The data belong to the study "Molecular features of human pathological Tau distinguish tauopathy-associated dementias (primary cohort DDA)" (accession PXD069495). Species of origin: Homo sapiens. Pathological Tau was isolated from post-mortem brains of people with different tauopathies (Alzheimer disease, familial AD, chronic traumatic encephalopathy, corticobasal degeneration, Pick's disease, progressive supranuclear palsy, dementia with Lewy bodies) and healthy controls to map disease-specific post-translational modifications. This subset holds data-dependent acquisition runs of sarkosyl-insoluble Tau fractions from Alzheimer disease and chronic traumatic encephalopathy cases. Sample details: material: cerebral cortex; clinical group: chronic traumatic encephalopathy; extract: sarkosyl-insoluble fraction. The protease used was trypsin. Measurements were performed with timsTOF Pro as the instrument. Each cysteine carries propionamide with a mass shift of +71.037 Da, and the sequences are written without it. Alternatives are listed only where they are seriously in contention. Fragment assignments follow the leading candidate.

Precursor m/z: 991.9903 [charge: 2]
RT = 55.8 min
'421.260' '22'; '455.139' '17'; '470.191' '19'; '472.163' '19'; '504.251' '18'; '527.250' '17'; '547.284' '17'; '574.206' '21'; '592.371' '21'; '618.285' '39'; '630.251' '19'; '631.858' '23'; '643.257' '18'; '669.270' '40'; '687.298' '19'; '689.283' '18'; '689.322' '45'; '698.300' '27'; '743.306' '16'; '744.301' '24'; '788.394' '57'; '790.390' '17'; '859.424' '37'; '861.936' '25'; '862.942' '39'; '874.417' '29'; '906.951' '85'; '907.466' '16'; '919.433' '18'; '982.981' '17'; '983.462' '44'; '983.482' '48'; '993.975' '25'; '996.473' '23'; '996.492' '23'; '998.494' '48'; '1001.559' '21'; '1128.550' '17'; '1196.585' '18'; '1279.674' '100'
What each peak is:
504.251 → y4
618.285 → y5 +N
689.322 → y6 +A
788.394 → y7 +V
859.424 → y8 +A
996.492 → y9 +H
1279.674 → y12 +GLI
862.942 → y16^2
874.417 → b9
472.163 → b5-H2O
743.306 → b8-H2O
744.301 → b8-NH3
982.981 → p-H2O^2
983.482 → p-NH3^2
421.260 → int GLIH
Plausible peptides:
- GNSCGTIGLIHAVANNQDK (firm)
Error: +1.0 ppm | Explained intensity: 46% | Backbone bonds with an ion: 9 of 18 | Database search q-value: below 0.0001 | From protein: Ubiquitin carboxyl-terminal hydrolase isozyme L1 (UCHL1, P09936) | Residues: 87-105 | Taxon: Homo sapiens | Measured neutral mass: 1981.966 Da | Specificity: one end was not made by the enzyme | Residues the ladder does not order: G1-S3, C4-I7, G8-L9, N16-K19